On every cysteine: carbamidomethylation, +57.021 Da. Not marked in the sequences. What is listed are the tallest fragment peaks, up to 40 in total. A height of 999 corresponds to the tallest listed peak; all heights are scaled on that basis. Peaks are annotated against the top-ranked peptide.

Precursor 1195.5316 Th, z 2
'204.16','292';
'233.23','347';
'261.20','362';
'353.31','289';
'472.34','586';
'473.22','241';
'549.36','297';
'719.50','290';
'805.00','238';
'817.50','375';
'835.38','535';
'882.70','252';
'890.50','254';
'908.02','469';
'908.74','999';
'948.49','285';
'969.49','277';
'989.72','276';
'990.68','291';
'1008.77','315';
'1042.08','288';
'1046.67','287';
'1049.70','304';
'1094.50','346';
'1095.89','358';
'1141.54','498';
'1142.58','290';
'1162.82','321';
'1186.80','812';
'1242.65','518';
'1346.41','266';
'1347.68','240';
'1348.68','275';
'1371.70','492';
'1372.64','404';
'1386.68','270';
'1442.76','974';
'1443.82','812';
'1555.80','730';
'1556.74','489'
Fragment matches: 549.36 -> y4, 969.49 -> y7, 1141.54 -> y9, 1242.65 -> y10, 1371.70 -> y11, 1442.76 -> y12, 1555.80 -> y13, 261.20 -> b2, 835.38 -> b8, 948.49 -> b9, 817.50 -> b8-18, 233.23 -> a2, 1186.80 -> parent-18(2+), 1142.58 -> y9 iso1, 1372.64 -> y11 iso1, 1443.82 -> y12 iso1, 1556.74 -> y13 iso1
Peptide: M(+15.99)LSSETAVIAETGDSWFNCQK - 90%
Chemical formula: C101H156N26O37S2
Mass error: -3.3 ppm
Order taken from the database: M1-L2, S3-V8, G13-D14, S15-F17, N18-K21

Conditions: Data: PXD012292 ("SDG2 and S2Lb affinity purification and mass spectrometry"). Taxon: Arabidopsis thaliana. Experimental condition: material: seedlings; time: 10 days old. Proteolysis: trypsin. The instrument in this experiment was Orbitrap Fusion. Fragment tolerance: 0.5 m/z.